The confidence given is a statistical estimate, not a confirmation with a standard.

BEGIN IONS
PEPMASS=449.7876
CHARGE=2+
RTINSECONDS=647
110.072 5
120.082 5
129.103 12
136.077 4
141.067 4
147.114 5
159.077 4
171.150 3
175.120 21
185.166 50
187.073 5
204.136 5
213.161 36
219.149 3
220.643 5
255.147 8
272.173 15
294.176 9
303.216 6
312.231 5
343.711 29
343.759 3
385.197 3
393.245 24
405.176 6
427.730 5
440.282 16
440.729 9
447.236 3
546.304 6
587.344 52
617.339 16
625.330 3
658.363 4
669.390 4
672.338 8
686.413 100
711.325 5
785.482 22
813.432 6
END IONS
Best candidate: IVVFHKR [highly likely, 95%]
Modified residues: none
Elemental formula: C43H71N13O8
Calculated mass: 897.5549 Da
Bond coverage: 5 of 6
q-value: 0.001
Measured neutral mass: 897.561 Da
Matched peaks:
immonium H	110.072
immonium F	120.082
y1	175.120
a2	185.166
b2	213.161
y4 2+	294.176
y2	303.216
b3	312.231
y5 2+	343.711
y6 2+	393.245
y4	587.344
y5-NH3	669.390
y5	686.413
y6	785.482

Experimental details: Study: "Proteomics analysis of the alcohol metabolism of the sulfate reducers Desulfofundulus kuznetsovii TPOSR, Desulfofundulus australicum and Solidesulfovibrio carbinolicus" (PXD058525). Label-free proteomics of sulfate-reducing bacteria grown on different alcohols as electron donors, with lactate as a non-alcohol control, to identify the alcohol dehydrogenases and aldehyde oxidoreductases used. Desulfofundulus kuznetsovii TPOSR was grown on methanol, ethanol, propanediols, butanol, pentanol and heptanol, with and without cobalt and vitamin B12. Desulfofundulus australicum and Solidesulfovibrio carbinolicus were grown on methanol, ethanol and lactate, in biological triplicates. Conditions of this sample: material: cells; genotype: wild type; treatment: electron donor: methanol; dose: 20 mM; medium: sulfate basal medium with cobalt and vitamin B12; time: mid-exponential phase. Digestion: trypsin. Recorded with HCD fragmentation (instrument: Orbitrap Exploris 480).